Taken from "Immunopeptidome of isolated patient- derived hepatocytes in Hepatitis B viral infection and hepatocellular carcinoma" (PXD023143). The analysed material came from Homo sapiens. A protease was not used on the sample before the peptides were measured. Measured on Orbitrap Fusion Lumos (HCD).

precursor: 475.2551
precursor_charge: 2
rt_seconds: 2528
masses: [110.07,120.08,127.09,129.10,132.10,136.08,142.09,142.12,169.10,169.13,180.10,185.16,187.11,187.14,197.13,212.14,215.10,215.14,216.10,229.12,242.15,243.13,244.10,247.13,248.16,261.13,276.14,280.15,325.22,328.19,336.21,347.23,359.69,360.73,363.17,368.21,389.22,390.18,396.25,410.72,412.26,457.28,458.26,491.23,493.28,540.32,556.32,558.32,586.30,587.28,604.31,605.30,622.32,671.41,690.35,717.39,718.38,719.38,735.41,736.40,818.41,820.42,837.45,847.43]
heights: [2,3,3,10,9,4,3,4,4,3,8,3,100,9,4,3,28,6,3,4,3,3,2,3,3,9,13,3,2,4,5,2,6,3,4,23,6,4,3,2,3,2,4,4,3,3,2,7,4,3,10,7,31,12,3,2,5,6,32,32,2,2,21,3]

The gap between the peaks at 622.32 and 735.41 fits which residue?
gap=113.09; residue=leucine or isoleucine (L/I); residue mass=113.08

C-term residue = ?
Leucine or isoleucine, symbol L/I.

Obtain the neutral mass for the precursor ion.
948.496 Da, from (m/z − 1.00728) × 2.

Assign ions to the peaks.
[(187.11, "a2"), (735.41, "y6"), (622.32, "y5"), (215.10, "b2"), (368.21, "y6++"), (276.14, "int. M(ox)K"), (671.41, "y6-CH4SO"), (604.31, "y5-H2O"), (261.13, "int. IM(ox)"), (132.10, "y1"), (558.32, "y5-CH4SO"), (605.30, "y5-NH3"), (389.22, "int. IM(ox)K"), (359.69, "y6-NH3++"), (718.38, "y6-NH3"), (336.21, "y6-CH4SO++"), (491.23, "int. M(ox)KSQ"), (328.19, "b3"), (458.26, "y4-NH3"), (363.17, "int. M(ox)KS"), (243.13, "y2-NH3"), (216.10, "int. SQ"), (690.35, "b6"), (242.15, "y2-H2O"), (717.39, "y6-H2O"), (457.28, "y4-H2O"), (818.41, "b7")]

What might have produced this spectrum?
DVIM(ox)KSQL, 98%

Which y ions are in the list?
y1, y5 and y6.

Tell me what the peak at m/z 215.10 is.
m/z 215.10 is b2: the first 2 residues (DV), charge 1+.